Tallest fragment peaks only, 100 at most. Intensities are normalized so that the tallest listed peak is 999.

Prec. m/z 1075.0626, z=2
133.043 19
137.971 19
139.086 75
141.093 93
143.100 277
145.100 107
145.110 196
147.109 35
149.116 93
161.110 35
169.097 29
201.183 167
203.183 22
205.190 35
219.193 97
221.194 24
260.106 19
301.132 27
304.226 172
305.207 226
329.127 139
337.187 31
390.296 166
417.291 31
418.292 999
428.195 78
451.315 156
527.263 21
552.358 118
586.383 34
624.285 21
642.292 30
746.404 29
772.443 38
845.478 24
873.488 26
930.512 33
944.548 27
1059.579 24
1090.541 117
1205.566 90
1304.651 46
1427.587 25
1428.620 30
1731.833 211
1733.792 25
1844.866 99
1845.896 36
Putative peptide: (itraq8)-LPAC(cam)VVDC(cam)GTGYTK(itraq8)
Match confidence: 0.99
Next best: none close
Modifications: an iTRAQ 8-plex tag on the N-terminus, carbamidomethylation on C4, carbamidomethylation on C8 and an iTRAQ 8-plex tag on K14 | Molecular formula: C79[13C]14H153N23[15N]2O28S2 | Calculated monoisotopic mass: 2148.1169 Da
Annotated peaks:
mz,ion
451.315,y1
552.358,y2
772.443,y4
873.488,y5
930.512,y6
1090.541,y7
1205.566,y8
1304.651,y9
1731.833,y13
418.292,b1
586.383,b3
746.404,b4
845.478,b5
944.548,b6
1059.579,b7
390.296,a1
169.097,internal-PA
260.106,internal-C(cam)V
329.127,internal-PAC(cam)
428.195,internal-PAC(cam)V
527.263,internal-PAC(cam)VV
133.043,immonium C(cam)

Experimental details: Digestion protease: trypsin. Instrument for these spectra: Q Exactive.